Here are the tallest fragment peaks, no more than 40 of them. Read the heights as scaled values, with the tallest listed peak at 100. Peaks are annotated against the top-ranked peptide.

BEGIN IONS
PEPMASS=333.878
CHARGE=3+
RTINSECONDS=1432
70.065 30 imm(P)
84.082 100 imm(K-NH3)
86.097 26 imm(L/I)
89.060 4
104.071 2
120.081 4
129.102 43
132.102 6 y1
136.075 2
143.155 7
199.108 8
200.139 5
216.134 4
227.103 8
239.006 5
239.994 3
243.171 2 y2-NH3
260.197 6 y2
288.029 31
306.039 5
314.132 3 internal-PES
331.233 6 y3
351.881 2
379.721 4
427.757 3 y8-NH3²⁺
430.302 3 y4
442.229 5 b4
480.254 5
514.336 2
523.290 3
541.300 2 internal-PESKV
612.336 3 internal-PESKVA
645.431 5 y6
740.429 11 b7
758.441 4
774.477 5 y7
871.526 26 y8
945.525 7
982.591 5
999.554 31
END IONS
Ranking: {"KPESKVAKL": "near certain"}
Mods: none
Elemental formula: C45H82N12O13
Calculated mass: 998.6124 Da
Intensity explained: 55%
Protein: H/ACA ribonucleoprotein complex subunit DKC1 (DKC1, O60832)
Position in protein: 39-47
Observed mass: 998.612 Da
Order taken from the database: none

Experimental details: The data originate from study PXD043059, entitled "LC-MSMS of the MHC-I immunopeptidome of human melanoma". The sample was obtained from Homo sapiens. Sample conditions: extract: MHC class I immunoprecipitated peptides. The analysis was done without digesting the sample with a protease. Which instrument? orbitrap.